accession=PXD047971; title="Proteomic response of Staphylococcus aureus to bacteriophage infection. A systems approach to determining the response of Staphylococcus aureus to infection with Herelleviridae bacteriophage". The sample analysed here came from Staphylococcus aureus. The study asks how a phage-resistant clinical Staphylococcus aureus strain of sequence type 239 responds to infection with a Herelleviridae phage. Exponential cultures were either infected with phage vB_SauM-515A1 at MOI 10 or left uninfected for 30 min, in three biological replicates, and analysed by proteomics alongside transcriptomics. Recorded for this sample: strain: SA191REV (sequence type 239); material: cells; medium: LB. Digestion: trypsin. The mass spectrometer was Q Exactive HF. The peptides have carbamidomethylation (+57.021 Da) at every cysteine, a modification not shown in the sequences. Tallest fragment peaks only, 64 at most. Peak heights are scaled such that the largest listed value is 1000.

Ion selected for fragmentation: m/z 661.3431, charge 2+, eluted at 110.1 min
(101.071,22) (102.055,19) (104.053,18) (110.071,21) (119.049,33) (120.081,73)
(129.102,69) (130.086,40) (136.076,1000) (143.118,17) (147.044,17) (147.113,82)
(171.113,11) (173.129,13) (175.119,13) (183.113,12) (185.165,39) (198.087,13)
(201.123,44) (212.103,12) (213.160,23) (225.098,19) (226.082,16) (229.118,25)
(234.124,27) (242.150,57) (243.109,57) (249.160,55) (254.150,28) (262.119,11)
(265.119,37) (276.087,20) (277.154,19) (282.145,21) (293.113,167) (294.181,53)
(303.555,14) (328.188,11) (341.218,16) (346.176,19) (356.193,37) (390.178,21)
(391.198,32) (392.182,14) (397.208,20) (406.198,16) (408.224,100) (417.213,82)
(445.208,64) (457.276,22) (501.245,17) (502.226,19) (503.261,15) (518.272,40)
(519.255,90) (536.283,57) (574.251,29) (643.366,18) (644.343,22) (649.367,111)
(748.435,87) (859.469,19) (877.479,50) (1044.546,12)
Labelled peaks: 147.113 (y1 +K), 294.181 (y2 +F), 408.224 (y3 +N), 536.283 (y4 +Q), 649.367 (y5 +I), 748.435 (y6 +V), 877.479 (y7 +E), 282.145 (b3 +[Gln->pyro-Glu]-QGL), 445.208 (b4 +Y), 574.251 (b5 +E), 129.102 (y1-H2O), 130.086 (y1-NH3), 277.154 (y2-NH3), 391.198 (y3-NH3), 518.272 (y4-H2O), 519.255 (y4-NH3), 859.469 (y7-H2O), 265.119 (b3-NH3), 254.150 (a3), 417.213 (a4), 143.118 (int GL-CO), 171.113 (int GL), 185.165 (int VI-CO), 201.123 (int EV-CO), 213.160 (int VI), 229.118 (int EV), 234.124 (int NF-CO), 242.150 (int IQ), 243.109 (int QN), 262.119 (int NF), 293.113 (int YE), 341.218 (int VIQ), 356.193 (int IQN), 390.178 (int QNF), 392.182 (int YEV), 406.198 (int LYE), 503.261 (int IQNF), 101.071 (Q immonium), 102.055 (E immonium), 120.081 (F immonium), 136.076 (Y immonium)
First choice: [Gln->pyro-Glu]-QGLYEVIQNFK (firm, 99%)
Modifications: cyclisation to pyroglutamate on the N-terminus
Molecular formula: C62H92N14O18
Calculated mass: 1320.6714 Da
Precursor mass error: +0.2 ppm
Intensity explained: 87%
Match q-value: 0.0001